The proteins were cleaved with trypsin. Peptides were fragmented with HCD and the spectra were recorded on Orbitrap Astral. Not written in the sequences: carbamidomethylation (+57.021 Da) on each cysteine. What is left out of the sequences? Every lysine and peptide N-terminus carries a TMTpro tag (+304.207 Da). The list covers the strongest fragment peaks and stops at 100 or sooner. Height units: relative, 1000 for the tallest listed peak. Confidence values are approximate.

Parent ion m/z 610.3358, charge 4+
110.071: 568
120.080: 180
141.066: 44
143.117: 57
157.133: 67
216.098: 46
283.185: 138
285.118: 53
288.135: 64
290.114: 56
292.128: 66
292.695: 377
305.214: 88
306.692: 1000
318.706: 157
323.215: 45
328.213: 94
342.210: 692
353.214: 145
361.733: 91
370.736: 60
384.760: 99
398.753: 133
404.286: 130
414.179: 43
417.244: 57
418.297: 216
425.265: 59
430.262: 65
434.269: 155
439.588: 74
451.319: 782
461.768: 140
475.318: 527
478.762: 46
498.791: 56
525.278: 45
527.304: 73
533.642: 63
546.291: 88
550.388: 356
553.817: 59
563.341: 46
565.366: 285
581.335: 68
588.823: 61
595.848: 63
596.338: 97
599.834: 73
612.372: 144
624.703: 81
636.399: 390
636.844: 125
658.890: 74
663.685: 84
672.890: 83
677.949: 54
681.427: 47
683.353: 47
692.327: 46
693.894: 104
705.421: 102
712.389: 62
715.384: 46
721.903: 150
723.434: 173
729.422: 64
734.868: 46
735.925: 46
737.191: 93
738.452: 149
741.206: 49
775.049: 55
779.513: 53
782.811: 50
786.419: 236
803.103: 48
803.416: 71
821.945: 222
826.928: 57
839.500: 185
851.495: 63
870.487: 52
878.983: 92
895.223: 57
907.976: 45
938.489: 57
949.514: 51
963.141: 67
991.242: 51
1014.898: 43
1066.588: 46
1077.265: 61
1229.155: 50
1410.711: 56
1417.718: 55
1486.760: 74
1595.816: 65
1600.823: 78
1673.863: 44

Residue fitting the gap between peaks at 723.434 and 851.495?
The separation is 128.061, consistent with glutamine (Q) at residue mass 128.059.

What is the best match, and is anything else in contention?
IFASQASGFSDALTGMVK (0.99)

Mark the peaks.
120.080 immonium F, 216.098 ASG internal, 288.135 GMV internal, 290.114 TGM internal, 292.128 SGF internal, 305.214 tag ion, 418.297 b1, 451.319 y1, 550.388 y2, 565.366 b2, 636.399 b3, 681.427 y3, 705.421 b4-H2O, 715.384 y11²⁺, 723.434 b4, 738.452 y4, 839.500 y5, 851.495 b5, 1066.588 b8, 1486.760 b12

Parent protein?
Collagen alpha-1(XIV) chain (COL14A1, Q05707), residues 899 to 916.

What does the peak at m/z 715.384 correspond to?
Ion y11²⁺ is the peak at m/z 715.384: the last 11 residues (GFSDALTGMVK), charge 2+.

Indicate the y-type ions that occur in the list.
y1, y2, y3, y4, y5 and y11.